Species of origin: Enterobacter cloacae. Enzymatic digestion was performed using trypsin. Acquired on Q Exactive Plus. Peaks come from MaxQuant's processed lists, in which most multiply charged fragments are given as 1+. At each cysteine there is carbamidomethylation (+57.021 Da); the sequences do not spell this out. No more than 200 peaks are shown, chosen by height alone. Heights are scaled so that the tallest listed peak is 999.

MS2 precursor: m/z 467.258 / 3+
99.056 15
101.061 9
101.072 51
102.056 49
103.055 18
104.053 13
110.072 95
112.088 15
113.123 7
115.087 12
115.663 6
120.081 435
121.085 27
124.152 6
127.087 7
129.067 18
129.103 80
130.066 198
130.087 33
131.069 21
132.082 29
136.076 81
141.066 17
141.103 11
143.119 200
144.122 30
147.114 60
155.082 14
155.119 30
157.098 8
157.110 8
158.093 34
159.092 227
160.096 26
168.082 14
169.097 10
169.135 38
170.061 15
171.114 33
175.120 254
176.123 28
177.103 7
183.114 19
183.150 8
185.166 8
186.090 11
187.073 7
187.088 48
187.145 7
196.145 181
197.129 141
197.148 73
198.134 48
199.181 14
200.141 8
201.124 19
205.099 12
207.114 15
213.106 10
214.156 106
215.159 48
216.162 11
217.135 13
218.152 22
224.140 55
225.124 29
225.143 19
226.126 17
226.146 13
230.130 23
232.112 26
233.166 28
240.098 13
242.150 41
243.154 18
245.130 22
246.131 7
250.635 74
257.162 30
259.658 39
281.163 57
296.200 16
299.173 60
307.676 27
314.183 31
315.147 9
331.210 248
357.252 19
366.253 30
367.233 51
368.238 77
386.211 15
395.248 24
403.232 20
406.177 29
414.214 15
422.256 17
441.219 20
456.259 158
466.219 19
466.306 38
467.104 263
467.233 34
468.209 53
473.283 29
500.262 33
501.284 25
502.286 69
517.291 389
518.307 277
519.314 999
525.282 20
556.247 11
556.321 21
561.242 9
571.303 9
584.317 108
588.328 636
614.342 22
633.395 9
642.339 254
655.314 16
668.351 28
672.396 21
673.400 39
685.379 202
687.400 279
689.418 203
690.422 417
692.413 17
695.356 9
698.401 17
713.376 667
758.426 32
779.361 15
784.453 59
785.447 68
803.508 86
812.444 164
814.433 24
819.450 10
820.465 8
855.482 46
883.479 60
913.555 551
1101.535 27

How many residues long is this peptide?
12 residues in total.

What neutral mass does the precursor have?
1398.752 Da, where the mass equals 3 times (m/z − 1.00728).

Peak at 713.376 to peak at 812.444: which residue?
The separation is 99.068, consistent with valine (V) at residue mass 99.068.

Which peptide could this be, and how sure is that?
1. RLGEWAVAWGVR	99%

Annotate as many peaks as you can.
102.056 imm(E), 112.088 imm(R-NH3), 127.087 b2-NH3²⁺, 157.110 y1-H2O, 158.093 y1-NH3, 159.092 imm(W), 160.096 imm(W) 13C, 175.120 y1, 176.123 y1 13C, 242.150 int AVA, 250.635 y4-NH3²⁺, 257.162 y2-NH3, 314.183 y3-NH3, 315.147 int AWG, 331.210 y3, 414.214 int VAWG, 456.259 b4, 500.262 y4-NH3, 517.291 y4, 571.303 y5-NH3, 588.328 y5, 614.342 a5, 642.339 b5, 685.379 a6, 687.400 y6, 713.376 b6, 784.453 a7, 812.444 b7, 855.482 a8, 883.479 b8

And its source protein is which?
NAD-dependent epimerase/dehydratase domain-containing protein (TUM16652_07300, A0ABD0BRZ5), residues 108 to 119; number of other genes with the same peptide: 9.

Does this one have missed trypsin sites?
Missed after R1; count 1.

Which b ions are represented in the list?
b4, b5, b6, b7 and b8.